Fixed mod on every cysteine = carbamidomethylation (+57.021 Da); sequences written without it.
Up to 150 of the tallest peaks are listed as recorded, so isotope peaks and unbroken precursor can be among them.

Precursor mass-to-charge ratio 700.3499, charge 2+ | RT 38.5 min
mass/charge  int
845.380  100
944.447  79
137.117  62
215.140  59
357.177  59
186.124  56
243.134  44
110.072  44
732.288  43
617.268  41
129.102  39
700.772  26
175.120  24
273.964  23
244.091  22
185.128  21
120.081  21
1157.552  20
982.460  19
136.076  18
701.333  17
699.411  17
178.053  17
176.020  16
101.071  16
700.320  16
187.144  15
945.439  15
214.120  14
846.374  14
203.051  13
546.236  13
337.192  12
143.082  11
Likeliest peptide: IENVVLDANCSR(+10.01)
Confidence in the match: 99%
Competing matches: n/a
Bonds covered: 8 of 11
Protein: Polyadenylate-binding protein-interacting protein 1 (PAIP1, Q9H074)
Position in protein: 349-360
Measured neutral mass: 1398.685 Da
Order not shown by the fragments: I1-E2, N9-S11
Marked peaks:
y1 185.128
internal NV-CO 186.124
internal NV 214.120
a2 215.140
b2 243.134
internal EN 244.091
b3 357.177
y4 546.236
y5 617.268
y6 732.288
y7 845.380
y8 944.447
y10 1157.552

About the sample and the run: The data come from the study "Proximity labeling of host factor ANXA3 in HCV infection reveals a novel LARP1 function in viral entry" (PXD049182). The sample: organism: Homo sapiens; hepatitis C virus; strain: Huh7.5; material: cell lysate streptavidin pull-down; extract: biotinylated proteins, streptavidin enrichment, in-gel trypsin digest. For digestion, trypsin was used. MS2 spectra: HCD, acquired on Q Exactive.